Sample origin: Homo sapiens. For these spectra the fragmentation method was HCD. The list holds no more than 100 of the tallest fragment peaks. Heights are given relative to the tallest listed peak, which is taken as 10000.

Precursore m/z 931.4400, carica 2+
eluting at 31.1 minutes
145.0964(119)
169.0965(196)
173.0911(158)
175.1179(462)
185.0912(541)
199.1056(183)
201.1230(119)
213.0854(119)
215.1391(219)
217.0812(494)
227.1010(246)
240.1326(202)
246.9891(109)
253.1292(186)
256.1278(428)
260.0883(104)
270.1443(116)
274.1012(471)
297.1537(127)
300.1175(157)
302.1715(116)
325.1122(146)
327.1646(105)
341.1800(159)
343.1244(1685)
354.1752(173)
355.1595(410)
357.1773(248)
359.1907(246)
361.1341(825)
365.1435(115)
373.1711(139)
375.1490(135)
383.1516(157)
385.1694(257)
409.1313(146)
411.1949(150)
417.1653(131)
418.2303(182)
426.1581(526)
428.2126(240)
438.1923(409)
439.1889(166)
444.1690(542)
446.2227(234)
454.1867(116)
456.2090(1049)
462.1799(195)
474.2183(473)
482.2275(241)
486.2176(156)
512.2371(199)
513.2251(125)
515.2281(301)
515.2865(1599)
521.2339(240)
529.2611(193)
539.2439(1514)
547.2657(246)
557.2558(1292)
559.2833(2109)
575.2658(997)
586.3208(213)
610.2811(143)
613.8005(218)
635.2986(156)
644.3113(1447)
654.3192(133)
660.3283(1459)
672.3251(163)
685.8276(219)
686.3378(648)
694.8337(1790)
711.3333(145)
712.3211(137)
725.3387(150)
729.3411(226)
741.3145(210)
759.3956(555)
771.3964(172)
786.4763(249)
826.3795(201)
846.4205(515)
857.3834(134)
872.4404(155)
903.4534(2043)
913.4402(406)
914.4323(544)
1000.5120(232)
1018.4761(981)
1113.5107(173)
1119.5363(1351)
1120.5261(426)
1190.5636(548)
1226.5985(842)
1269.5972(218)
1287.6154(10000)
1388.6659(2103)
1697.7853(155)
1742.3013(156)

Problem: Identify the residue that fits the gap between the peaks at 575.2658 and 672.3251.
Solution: The gap amounts to 97.0593; the matching residue is proline (P) at residue mass 97.0528.

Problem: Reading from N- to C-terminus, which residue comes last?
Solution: Arginine [R].

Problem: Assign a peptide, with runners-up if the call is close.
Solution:
* TDGSITPATDGSVTPATDR [99%]

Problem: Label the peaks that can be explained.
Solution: internal-AT-CO (145.10) | internal-PA (169.10) | internal-AT (173.09) | y1 (175.12) | internal-TP (199.11) | internal-SI (201.12) | internal-IT (215.14) | b2 (217.08) | internal-DGS (260.09) | internal-TPA (270.14) | b3 (274.10) | internal-SIT (302.17) | b4-H2O (343.12) | internal-GSIT (359.19) | b4 (361.13) | internal-DGSI (373.17) | internal-PATD (385.17) | a5 (446.22) | b5-H2O (456.21) | b5 (474.22) | b6-H2O (557.26) | y5 (559.28) | b6 (575.27) | y13-H2O^2 (635.30) | y13^2 (644.31) | y6 (660.33) | b7 (672.33) | y14-H2O^2 (685.83) | y14^2 (694.83) | b8-H2O (725.34) | y7 (759.40) | y8 (846.42) | y9 (903.45) | y10 (1018.48) | y11 (1119.54) | y12 (1190.56) | y13-H2O (1269.60) | y13 (1287.62) | y14 (1388.67)